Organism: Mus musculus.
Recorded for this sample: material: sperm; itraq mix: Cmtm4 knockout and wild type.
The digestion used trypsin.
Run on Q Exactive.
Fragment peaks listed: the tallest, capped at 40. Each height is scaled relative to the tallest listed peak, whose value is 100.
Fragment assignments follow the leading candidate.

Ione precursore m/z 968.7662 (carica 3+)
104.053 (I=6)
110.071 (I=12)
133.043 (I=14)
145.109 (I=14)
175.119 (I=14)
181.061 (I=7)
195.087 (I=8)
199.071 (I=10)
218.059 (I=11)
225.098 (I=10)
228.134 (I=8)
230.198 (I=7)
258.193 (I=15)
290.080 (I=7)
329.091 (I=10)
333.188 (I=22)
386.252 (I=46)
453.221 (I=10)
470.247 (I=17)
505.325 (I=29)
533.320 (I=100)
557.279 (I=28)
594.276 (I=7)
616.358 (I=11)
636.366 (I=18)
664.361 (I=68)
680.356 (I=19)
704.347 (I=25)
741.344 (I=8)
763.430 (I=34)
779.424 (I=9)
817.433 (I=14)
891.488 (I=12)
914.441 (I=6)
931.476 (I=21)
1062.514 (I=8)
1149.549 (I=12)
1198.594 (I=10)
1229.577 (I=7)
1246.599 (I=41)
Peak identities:
y1 +R: 175.119
y3 +GT: 333.188
y4 +H: 470.247
y5 +S: 557.279
y6 +F: 704.347
y7 +L: 817.433
y8 +N: 931.476
y9 +M: 1062.514
y10 +S: 1149.549
y11 +P: 1246.599
b1 +[iTRAQ4plex]-L: 258.193
b2 +Q: 386.252
b3 +F: 533.320
b4 +M: 664.361
b5 +V: 763.430
b6 +Q: 891.488
y4-NH3: 453.221
y8-NH3: 914.441
y11-NH3: 1229.577
a1: 230.198
a3: 505.325
a4: 636.366
internal-HG: 195.087
internal-GC[Carbamidomethyl]: 218.059
internal-SH: 225.098
internal-VQ: 228.134
internal-C[Carbamidomethyl]E: 290.080
imm(M): 104.053
imm(H): 110.071
imm(C(cam)): 133.043
cleaved tag: 145.109
Shortlist:
* [iTRAQ4plex]-LQFMVQGC[Carbamidomethyl]ENM[Oxidation]C[Carbamidomethyl]PSMNLFSHGTR, probability 0.99
Mods: an iTRAQ 4-plex tag on the N-terminus, carbamidomethylation on C8, oxidation on M11 and carbamidomethylation on C12
Formula: C118[13C]3H190N35[15N]O37S5
Calculated mass: 2903.2767 Da
Precursor error: +0.0 ppm
Share of listed intensity explained: 88%
Protein match: Acrosomal protein SP-10 (Acrv1, P50289)
Residues: 224-246
Species: Mus musculus
Stretches of unproven order: G7-C12, G21-T22